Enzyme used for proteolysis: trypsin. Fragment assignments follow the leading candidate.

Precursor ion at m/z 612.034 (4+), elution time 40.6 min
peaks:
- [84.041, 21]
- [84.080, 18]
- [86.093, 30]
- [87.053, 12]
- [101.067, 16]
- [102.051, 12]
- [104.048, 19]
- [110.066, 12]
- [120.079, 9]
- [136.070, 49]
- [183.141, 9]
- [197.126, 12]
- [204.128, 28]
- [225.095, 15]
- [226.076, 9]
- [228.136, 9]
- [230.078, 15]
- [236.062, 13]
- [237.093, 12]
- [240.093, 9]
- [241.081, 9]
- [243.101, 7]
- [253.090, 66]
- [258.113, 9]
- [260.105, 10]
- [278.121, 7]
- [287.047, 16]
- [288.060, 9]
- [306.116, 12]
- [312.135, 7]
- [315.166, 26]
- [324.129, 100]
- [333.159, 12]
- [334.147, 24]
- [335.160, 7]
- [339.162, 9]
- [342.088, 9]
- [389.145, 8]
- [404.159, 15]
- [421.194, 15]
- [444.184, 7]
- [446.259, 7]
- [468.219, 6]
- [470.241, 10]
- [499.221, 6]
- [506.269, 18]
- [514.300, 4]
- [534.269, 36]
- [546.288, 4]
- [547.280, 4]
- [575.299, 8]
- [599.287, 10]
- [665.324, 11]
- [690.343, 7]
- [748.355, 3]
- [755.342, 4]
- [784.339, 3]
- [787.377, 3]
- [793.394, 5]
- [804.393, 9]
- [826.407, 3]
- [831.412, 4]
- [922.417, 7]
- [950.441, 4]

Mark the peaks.
204.128 y2; 446.259 y4; 575.299 y5; 690.343 y6; 804.393 y7; 253.090 b2; 324.129 b3; 421.194 b4; 534.269 b5; 665.324 b6; 333.159 b6(2+); 793.394 b7; 922.417 b8; 315.166 y3-H2O; 787.377 y7-NH3; 950.441 y8-NH3; 306.116 b3-H2O; 225.095 a2; 506.269 a5; 228.136 int(IN); 230.078 int(ND); 258.113 int(QE); 260.105 int(MQ); 389.145 int(MQE); 470.241 int(PLMQ); 599.287 int(PLMQE); 84.080 imm K-NH3; 87.053 imm N

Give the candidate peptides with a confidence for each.
1. DHAPLMQEINQSGGYNDEIEGK: very strong

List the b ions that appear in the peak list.
b2, b3, b4, b5, b6, b7 and b8.

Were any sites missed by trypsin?
Missed sites: 0.

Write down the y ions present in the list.
y2, y4, y5, y6 and y7.

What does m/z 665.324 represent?
The ion at m/z 665.324 is b6, corresponding to the first 6 residues (DHAPLM), charge 1+.